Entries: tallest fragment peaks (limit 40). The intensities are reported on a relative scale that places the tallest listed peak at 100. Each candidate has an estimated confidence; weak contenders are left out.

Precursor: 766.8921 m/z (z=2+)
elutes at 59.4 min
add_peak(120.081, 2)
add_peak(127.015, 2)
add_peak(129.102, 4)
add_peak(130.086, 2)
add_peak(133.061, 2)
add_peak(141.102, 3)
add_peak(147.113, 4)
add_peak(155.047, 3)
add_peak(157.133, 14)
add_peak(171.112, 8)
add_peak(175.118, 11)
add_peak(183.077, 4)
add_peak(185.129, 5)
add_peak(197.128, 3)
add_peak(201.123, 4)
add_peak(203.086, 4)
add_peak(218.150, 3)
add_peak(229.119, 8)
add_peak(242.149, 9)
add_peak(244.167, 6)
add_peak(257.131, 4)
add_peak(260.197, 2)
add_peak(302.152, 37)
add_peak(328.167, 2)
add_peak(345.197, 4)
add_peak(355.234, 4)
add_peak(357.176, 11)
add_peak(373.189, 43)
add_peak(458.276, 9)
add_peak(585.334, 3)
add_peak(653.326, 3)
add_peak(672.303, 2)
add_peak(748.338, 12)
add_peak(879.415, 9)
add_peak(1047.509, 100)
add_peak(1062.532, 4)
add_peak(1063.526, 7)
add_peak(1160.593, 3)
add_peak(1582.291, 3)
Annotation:
- internal-AI-CO, 157.133
- b2, 171.112
- y1, 175.118
- internal-AI, 185.129
- internal-MA, 203.086
- b3, 302.152
- a4, 345.197
- b4, 373.189
- y5, 653.326
- y7, 879.415
- y9, 1047.509
- y10, 1160.593
Best hit: GLMAIPAPESEYVR (0.99)
PTMs: none; Theoretical neutral mass: 1531.7705 Da; Species: Escherichia coli; Measured neutral mass: 1531.770 Da

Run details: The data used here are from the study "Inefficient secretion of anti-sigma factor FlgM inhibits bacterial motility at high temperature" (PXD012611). Sample source (organism): Escherichia coli. Conditions of this sample: run type: fraction series; material: cells; pool: peptides of all growth temperatures (37°C and 42°C); extract: high pH reversed-phase peptide fraction. enzyme=trypsin. Data were collected on Q Exactive.